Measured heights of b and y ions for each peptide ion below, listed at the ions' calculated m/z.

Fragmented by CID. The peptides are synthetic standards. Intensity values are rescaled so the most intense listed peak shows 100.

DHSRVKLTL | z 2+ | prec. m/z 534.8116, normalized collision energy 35
mass = 233.150; i = 8; annotation = y_2
mass = 253.093; i = 11; annotation = b_2
mass = 287.202; i = 1; annotation = y_5(2+)
mass = 298.151; i = 1; annotation = b_5(2+)
mass = 340.125; i = 1; annotation = b_3
mass = 346.234; i = 3; annotation = y_3
mass = 362.198; i = 3; annotation = b_6(2+)
mass = 365.253; i = 1; annotation = y_6(2+)
mass = 408.769; i = 1; annotation = y_7(2+)
mass = 418.741; i = 16; annotation = b_7(2+)
mass = 469.264; i = 70; annotation = b_8(2+)
mass = 474.329; i = 3; annotation = y_4
mass = 477.298; i = 100; annotation = y_8(2+)
mass = 496.226; i = 20; annotation = b_4
mass = 573.397; i = 2; annotation = y_5
mass = 595.295; i = 3; annotation = b_5
mass = 723.390; i = 14; annotation = b_6
mass = 729.498; i = 2; annotation = y_6
mass = 816.530; i = 9; annotation = y_7
mass = 836.474; i = 11; annotation = b_7
mass = 937.521; i = 1; annotation = b_8

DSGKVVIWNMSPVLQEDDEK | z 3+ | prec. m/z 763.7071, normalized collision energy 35
mass = 244.129; i = 1; annotation = b_5(2+)
mass = 260.088; i = 1; annotation = b_3
mass = 276.155; i = 4; annotation = y_2
mass = 293.663; i = 1; annotation = b_6(2+)
mass = 318.130; i = 1; annotation = y_5(2+)
mass = 350.205; i = 1; annotation = b_7(2+)
mass = 382.159; i = 2; annotation = y_6(2+)
mass = 388.183; i = 4; annotation = b_4
mass = 391.182; i = 3; annotation = y_3
mass = 438.701; i = 4; annotation = y_7(2+)
mass = 443.245; i = 2; annotation = b_8(2+)
mass = 487.251; i = 3; annotation = b_5
mass = 488.235; i = 3; annotation = y_8(2+)
mass = 500.267; i = 13; annotation = b_9(2+)
mass = 506.209; i = 10; annotation = y_4
mass = 536.761; i = 73; annotation = y_9(2+)
mass = 565.787; i = 27; annotation = b_10(2+)
mass = 580.278; i = 32; annotation = y_10(2+)
mass = 586.320; i = 20; annotation = b_6
mass = 609.303; i = 38; annotation = b_11(2+)
mass = 635.252; i = 26; annotation = y_5
mass = 645.798; i = 7; annotation = y_11(2+)
mass = 657.829; i = 7; annotation = b_12(2+)
mass = 699.404; i = 32; annotation = b_7
mass = 702.819; i = 9; annotation = y_12(2+)
mass = 707.363; i = 23; annotation = b_13(2+)
mass = 795.859; i = 18; annotation = y_13(2+)
mass = 827.935; i = 16; annotation = b_15(2+)
mass = 852.401; i = 9; annotation = y_14(2+)
mass = 876.395; i = 24; annotation = y_7
mass = 885.483; i = 17; annotation = b_8
mass = 892.456; i = 6; annotation = b_16(2+)
mass = 949.969; i = 6; annotation = b_17(2+)
mass = 951.469; i = 4; annotation = y_16(2+)
mass = 975.463; i = 9; annotation = y_8
mass = 999.526; i = 23; annotation = b_9
mass = 1015.517; i = 5; annotation = y_17(2+)
mass = 1044.027; i = 4; annotation = y_18(2+)
mass = 1072.004; i = 10; annotation = b_19(2+)
mass = 1072.516; i = 100; annotation = y_9
mass = 1087.544; i = 2; annotation = y_19(2+)
mass = 1130.566; i = 12; annotation = b_10
mass = 1159.548; i = 25; annotation = y_10
mass = 1217.598; i = 32; annotation = b_11
mass = 1290.588; i = 4; annotation = y_11
mass = 1314.651; i = 1; annotation = b_12
mass = 1404.631; i = 1; annotation = y_12
mass = 1413.719; i = 2; annotation = b_13
mass = 1526.804; i = 1; annotation = b_14

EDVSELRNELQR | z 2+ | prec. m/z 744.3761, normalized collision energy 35
mass = 245.077; i = 1; annotation = b_2
mass = 303.178; i = 1; annotation = y_2
mass = 344.145; i = 1; annotation = b_3
mass = 408.228; i = 1; annotation = y_6(2+)
mass = 415.206; i = 1; annotation = b_7(2+)
mass = 416.262; i = 6; annotation = y_3
mass = 431.177; i = 1; annotation = b_4
mass = 464.770; i = 13; annotation = y_7(2+)
mass = 472.228; i = 1; annotation = b_8(2+)
mass = 529.291; i = 1; annotation = y_8(2+)
mass = 545.304; i = 1; annotation = y_4
mass = 560.220; i = 1; annotation = b_5
mass = 572.807; i = 1; annotation = y_9(2+)
mass = 593.291; i = 1; annotation = b_10(2+)
mass = 622.341; i = 100; annotation = y_10(2+)
mass = 657.320; i = 1; annotation = b_11(2+)
mass = 659.347; i = 5; annotation = y_5
mass = 673.304; i = 1; annotation = b_6
mass = 679.855; i = 9; annotation = y_11(2+)
mass = 815.448; i = 1; annotation = y_6
mass = 829.405; i = 3; annotation = b_7
mass = 928.532; i = 1; annotation = y_7
mass = 943.448; i = 1; annotation = b_8
mass = 1057.575; i = 1; annotation = y_8
mass = 1072.491; i = 6; annotation = b_9
mass = 1144.607; i = 1; annotation = y_9
mass = 1185.575; i = 2; annotation = b_10
mass = 1313.633; i = 4; annotation = b_11

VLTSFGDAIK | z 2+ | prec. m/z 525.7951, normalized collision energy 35
mass = 147.113; i = 1; annotation = y_1
mass = 213.160; i = 23; annotation = b_2
mass = 252.145; i = 1; annotation = y_5(2+)
mass = 260.197; i = 1; annotation = y_2
mass = 314.207; i = 7; annotation = b_3
mass = 325.679; i = 1; annotation = y_6(2+)
mass = 331.234; i = 1; annotation = y_3
mass = 369.195; i = 1; annotation = y_7(2+)
mass = 401.239; i = 2; annotation = b_4
mass = 419.719; i = 6; annotation = y_8(2+)
mass = 446.261; i = 2; annotation = y_4
mass = 476.261; i = 2; annotation = y_9(2+)
mass = 503.282; i = 14; annotation = y_5
mass = 548.308; i = 4; annotation = b_5
mass = 605.329; i = 1; annotation = b_6
mass = 650.351; i = 10; annotation = y_6
mass = 720.356; i = 1; annotation = b_7
mass = 737.383; i = 17; annotation = y_7
mass = 791.393; i = 1; annotation = b_8
mass = 838.430; i = 100; annotation = y_8
mass = 904.477; i = 5; annotation = b_9
mass = 951.515; i = 2; annotation = y_9

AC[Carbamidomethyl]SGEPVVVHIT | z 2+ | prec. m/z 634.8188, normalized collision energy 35
mass = 232.075; i = 10; annotation = b_2
mass = 233.150; i = 2; annotation = y_2
mass = 319.107; i = 4; annotation = b_3
mass = 334.211; i = 1; annotation = y_6(2+)
mass = 370.208; i = 12; annotation = y_3
mass = 376.129; i = 1; annotation = b_4
mass = 382.737; i = 3; annotation = y_7(2+)
mass = 447.258; i = 1; annotation = y_8(2+)
mass = 469.277; i = 17; annotation = y_4
mass = 505.171; i = 39; annotation = b_5
mass = 518.748; i = 9; annotation = b_10(2+)
mass = 568.345; i = 19; annotation = y_5
mass = 575.290; i = 22; annotation = b_11(2+)
mass = 599.300; i = 7; annotation = y_11(2+)
mass = 602.224; i = 2; annotation = b_6
mass = 667.414; i = 2; annotation = y_6
mass = 701.292; i = 14; annotation = b_7
mass = 764.466; i = 100; annotation = y_7
mass = 800.361; i = 13; annotation = b_8
mass = 893.509; i = 5; annotation = y_8
mass = 899.429; i = 13; annotation = b_9
mass = 950.531; i = 12; annotation = y_9
mass = 1036.488; i = 3; annotation = b_10
mass = 1037.563; i = 42; annotation = y_10
mass = 1149.572; i = 1; annotation = b_11

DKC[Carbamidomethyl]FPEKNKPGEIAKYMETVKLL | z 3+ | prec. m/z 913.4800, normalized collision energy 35
mass = 276.118; i = 1; annotation = b_4(2+)
mass = 373.281; i = 8; annotation = y_3
mass = 389.165; i = 1; annotation = b_6(2+)
mass = 404.160; i = 7; annotation = b_3
mass = 417.244; i = 1; annotation = y_7(2+)
mass = 453.213; i = 1; annotation = b_7(2+)
mass = 472.349; i = 3; annotation = y_4
mass = 510.234; i = 2; annotation = b_8(2+)
mass = 551.228; i = 10; annotation = b_4
mass = 562.823; i = 1; annotation = y_9(2+)
mass = 573.397; i = 3; annotation = y_5
mass = 574.282; i = 9; annotation = b_9(2+)
mass = 598.341; i = 6; annotation = y_10(2+)
mass = 648.281; i = 3; annotation = b_5
mass = 651.319; i = 3; annotation = b_11(2+)
mass = 702.440; i = 5; annotation = y_6
mass = 715.840; i = 7; annotation = b_12(2+)
mass = 719.405; i = 3; annotation = y_12(2+)
mass = 772.382; i = 15; annotation = b_13(2+)
mass = 777.324; i = 10; annotation = b_6
mass = 796.442; i = 13; annotation = y_14(2+)
mass = 807.901; i = 14; annotation = b_14(2+)
mass = 833.480; i = 17; annotation = y_7
mass = 860.489; i = 11; annotation = y_15(2+)
mass = 871.948; i = 24; annotation = b_15(2+)
mass = 905.419; i = 11; annotation = b_7
mass = 917.511; i = 1; annotation = y_16(2+)
mass = 953.480; i = 7; annotation = b_16(2+)
mass = 981.558; i = 8; annotation = y_17(2+)
mass = 996.543; i = 8; annotation = y_8
mass = 1019.000; i = 11; annotation = b_17(2+)
mass = 1019.461; i = 11; annotation = b_8
mass = 1046.080; i = 3; annotation = y_18(2+)
mass = 1083.522; i = 25; annotation = b_18(2+)
mass = 1094.606; i = 39; annotation = y_19(2+)
mass = 1124.638; i = 12; annotation = y_9
mass = 1134.045; i = 18; annotation = b_19(2+)
mass = 1147.556; i = 17; annotation = b_9
mass = 1168.140; i = 13; annotation = y_20(2+)
mass = 1183.580; i = 100; annotation = b_20(2+)
mass = 1195.676; i = 6; annotation = y_10
mass = 1244.609; i = 1; annotation = b_10
mass = 1248.156; i = 24; annotation = y_21(2+)
mass = 1301.631; i = 1; annotation = b_11
mass = 1308.760; i = 2; annotation = y_11
mass = 1430.673; i = 1; annotation = b_12
mass = 1437.802; i = 2; annotation = y_12
mass = 1494.824; i = 3; annotation = y_13
mass = 1543.757; i = 1; annotation = b_13
mass = 1591.876; i = 2; annotation = y_14
mass = 1614.794; i = 1; annotation = b_14
mass = 1719.971; i = 1; annotation = y_15

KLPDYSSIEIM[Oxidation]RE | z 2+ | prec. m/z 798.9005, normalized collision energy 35
mass = 242.186; i = 3; annotation = b_2
mass = 304.162; i = 3; annotation = y_2
mass = 339.239; i = 1; annotation = b_3
mass = 396.200; i = 1; annotation = b_7(2+)
mass = 403.707; i = 1; annotation = y_6(2+)
mass = 447.223; i = 1; annotation = y_7(2+)
mass = 451.197; i = 6; annotation = y_3
mass = 454.266; i = 11; annotation = b_4
mass = 517.264; i = 1; annotation = b_9(2+)
mass = 564.281; i = 14; annotation = y_4
mass = 572.271; i = 3; annotation = y_9(2+)
mass = 617.329; i = 3; annotation = b_5
mass = 678.311; i = 100; annotation = y_11(2+)
mass = 693.324; i = 23; annotation = y_5
mass = 704.361; i = 3; annotation = b_6
mass = 725.374; i = 7; annotation = b_12(2+)
mass = 734.853; i = 38; annotation = y_12(2+)
mass = 791.393; i = 1; annotation = b_7
mass = 806.408; i = 6; annotation = y_6
mass = 893.440; i = 16; annotation = y_7
mass = 904.477; i = 5; annotation = b_8
mass = 980.472; i = 24; annotation = y_8
mass = 1033.520; i = 7; annotation = b_9
mass = 1143.535; i = 36; annotation = y_9
mass = 1146.604; i = 4; annotation = b_10
mass = 1258.562; i = 7; annotation = y_10
mass = 1293.640; i = 2; annotation = b_11
mass = 1355.615; i = 79; annotation = y_11
mass = 1449.741; i = 1; annotation = b_12
mass = 1468.699; i = 4; annotation = y_12

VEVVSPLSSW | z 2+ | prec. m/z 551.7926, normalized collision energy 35
mass = 205.097; i = 22; annotation = y_1
mass = 229.118; i = 6; annotation = b_2
mass = 292.129; i = 11; annotation = y_2
mass = 328.187; i = 18; annotation = b_3
mass = 379.161; i = 12; annotation = y_3
mass = 427.255; i = 65; annotation = b_4
mass = 492.245; i = 1; annotation = y_4
mass = 514.287; i = 47; annotation = b_5
mass = 589.298; i = 81; annotation = y_5
mass = 611.340; i = 2; annotation = b_6
mass = 676.330; i = 100; annotation = y_6
mass = 724.424; i = 21; annotation = b_7
mass = 775.398; i = 7; annotation = y_7
mass = 811.456; i = 14; annotation = b_8
mass = 874.467; i = 3; annotation = y_8
mass = 898.488; i = 33; annotation = b_9
mass = 1003.509; i = 1; annotation = y_9

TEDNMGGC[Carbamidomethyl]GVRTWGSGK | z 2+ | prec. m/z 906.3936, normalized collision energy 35
mass = 291.166; i = 3; annotation = y_3
mass = 346.124; i = 2; annotation = b_3
mass = 348.188; i = 6; annotation = y_4
mass = 460.167; i = 4; annotation = b_4
mass = 474.257; i = 1; annotation = y_9(2+)
mass = 534.267; i = 7; annotation = y_5
mass = 554.272; i = 1; annotation = y_10(2+)
mass = 582.783; i = 3; annotation = y_11(2+)
mass = 589.240; i = 1; annotation = b_11(2+)
mass = 591.208; i = 5; annotation = b_5
mass = 611.293; i = 6; annotation = y_12(2+)
mass = 635.315; i = 11; annotation = y_6
mass = 639.764; i = 1; annotation = b_12(2+)
mass = 648.229; i = 2; annotation = b_6
mass = 676.814; i = 7; annotation = y_13(2+)
mass = 705.251; i = 3; annotation = b_7
mass = 732.803; i = 1; annotation = b_13(2+)
mass = 733.835; i = 100; annotation = y_14(2+)
mass = 761.314; i = 1; annotation = b_14(2+)
mass = 791.348; i = 80; annotation = y_15(2+)
mass = 791.416; i = 80; annotation = y_7
mass = 804.830; i = 2; annotation = b_15(2+)
mass = 833.341; i = 3; annotation = b_16(2+)
mass = 855.870; i = 4; annotation = y_16(2+)
mass = 890.484; i = 5; annotation = y_8
mass = 947.506; i = 18; annotation = y_9
mass = 1021.371; i = 4; annotation = b_10
mass = 1107.536; i = 10; annotation = y_10
mass = 1164.558; i = 13; annotation = y_11
mass = 1177.472; i = 16; annotation = b_11
mass = 1221.579; i = 40; annotation = y_12
mass = 1278.520; i = 8; annotation = b_12
mass = 1352.620; i = 6; annotation = y_13
mass = 1464.599; i = 15; annotation = b_13
mass = 1466.663; i = 2; annotation = y_14
mass = 1521.621; i = 7; annotation = b_14
mass = 1581.690; i = 2; annotation = y_15
mass = 1608.653; i = 5; annotation = b_15
mass = 1665.674; i = 4; annotation = b_16
mass = 1710.732; i = 1; annotation = y_16

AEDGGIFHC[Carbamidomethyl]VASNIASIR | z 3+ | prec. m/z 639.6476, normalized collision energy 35
mass = 188.121; i = 1; annotation = y_3(2+)
mass = 201.087; i = 5; annotation = b_2
mass = 223.640; i = 1; annotation = y_4(2+)
mass = 280.182; i = 1; annotation = y_5(2+)
mass = 288.203; i = 2; annotation = y_2
mass = 316.114; i = 4; annotation = b_3
mass = 337.203; i = 1; annotation = y_6(2+)
mass = 373.135; i = 1; annotation = b_4
mass = 375.235; i = 14; annotation = y_3
mass = 380.719; i = 2; annotation = y_7(2+)
mass = 414.188; i = 1; annotation = b_8(2+)
mass = 416.238; i = 1; annotation = y_8(2+)
mass = 430.157; i = 1; annotation = b_5
mass = 446.272; i = 85; annotation = y_4
mass = 465.772; i = 1; annotation = y_9(2+)
mass = 494.203; i = 1; annotation = b_9(2+)
mass = 543.737; i = 17; annotation = b_10(2+)
mass = 545.787; i = 2; annotation = y_10(2+)
mass = 559.356; i = 14; annotation = y_5
mass = 579.256; i = 15; annotation = b_11(2+)
mass = 614.317; i = 9; annotation = y_11(2+)
mass = 622.772; i = 7; annotation = b_12(2+)
mass = 673.399; i = 12; annotation = y_6
mass = 679.793; i = 21; annotation = b_13(2+)
mass = 687.851; i = 19; annotation = y_12(2+)
mass = 690.309; i = 3; annotation = b_7
mass = 736.335; i = 72; annotation = b_14(2+)
mass = 744.393; i = 5; annotation = y_13(2+)
mass = 760.431; i = 20; annotation = y_7
mass = 771.854; i = 12; annotation = b_15(2+)
mass = 772.904; i = 6; annotation = y_14(2+)
mass = 801.414; i = 18; annotation = y_15(2+)
mass = 815.370; i = 4; annotation = b_16(2+)
mass = 827.368; i = 2; annotation = b_8
mass = 831.468; i = 17; annotation = y_8
mass = 858.928; i = 100; annotation = y_16(2+)
mass = 871.912; i = 3; annotation = b_17(2+)
mass = 923.449; i = 2; annotation = y_17(2+)
mass = 930.537; i = 1; annotation = y_9
mass = 987.399; i = 1; annotation = b_9
mass = 1086.467; i = 3; annotation = b_10
mass = 1090.567; i = 1; annotation = y_10
mass = 1157.504; i = 4; annotation = b_11
mass = 1227.626; i = 1; annotation = y_11
mass = 1244.536; i = 1; annotation = b_12
mass = 1358.579; i = 1; annotation = b_13
mass = 1374.695; i = 1; annotation = y_12
mass = 1542.701; i = 1; annotation = b_15

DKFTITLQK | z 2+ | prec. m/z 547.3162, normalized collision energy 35
mass = 244.129; i = 15; annotation = b_2
mass = 245.155; i = 1; annotation = y_4(2+)
mass = 275.171; i = 3; annotation = y_2
mass = 353.692; i = 1; annotation = b_6(2+)
mass = 388.255; i = 4; annotation = y_3
mass = 391.198; i = 19; annotation = b_3
mass = 410.234; i = 1; annotation = b_7(2+)
mass = 425.755; i = 1; annotation = y_7(2+)
mass = 474.263; i = 2; annotation = b_8(2+)
mass = 489.303; i = 57; annotation = y_4
mass = 489.803; i = 57; annotation = y_8(2+)
mass = 492.245; i = 6; annotation = b_4
mass = 602.387; i = 14; annotation = y_5
mass = 605.329; i = 9; annotation = b_5
mass = 703.435; i = 60; annotation = y_6
mass = 706.377; i = 3; annotation = b_6
mass = 819.461; i = 4; annotation = b_7
mass = 850.503; i = 100; annotation = y_7
mass = 947.520; i = 7; annotation = b_8
mass = 978.598; i = 1; annotation = y_8

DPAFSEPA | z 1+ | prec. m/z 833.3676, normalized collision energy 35
mass = 284.124; i = 2; annotation = b_3
mass = 316.150; i = 2; annotation = y_3
mass = 403.182; i = 3; annotation = y_4
mass = 431.193; i = 11; annotation = b_4
mass = 518.225; i = 5; annotation = b_5
mass = 550.251; i = 2; annotation = y_5
mass = 621.288; i = 1; annotation = y_6
mass = 647.267; i = 100; annotation = b_6
mass = 718.341; i = 6; annotation = y_7
mass = 744.320; i = 5; annotation = b_7

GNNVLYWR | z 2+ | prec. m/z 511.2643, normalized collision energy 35
mass = 172.072; i = 3; annotation = b_2
mass = 175.119; i = 3; annotation = y_1
mass = 286.115; i = 6; annotation = b_3
mass = 319.176; i = 1; annotation = y_4(2+)
mass = 361.198; i = 19; annotation = y_2
mass = 385.183; i = 47; annotation = b_4
mass = 425.732; i = 5; annotation = y_6(2+)
mass = 498.267; i = 22; annotation = b_5
mass = 524.262; i = 41; annotation = y_3
mass = 637.346; i = 100; annotation = y_4
mass = 661.330; i = 11; annotation = b_6
mass = 736.414; i = 10; annotation = y_5
mass = 847.410; i = 4; annotation = b_7
mass = 850.457; i = 6; annotation = y_6
mass = 964.500; i = 1; annotation = y_7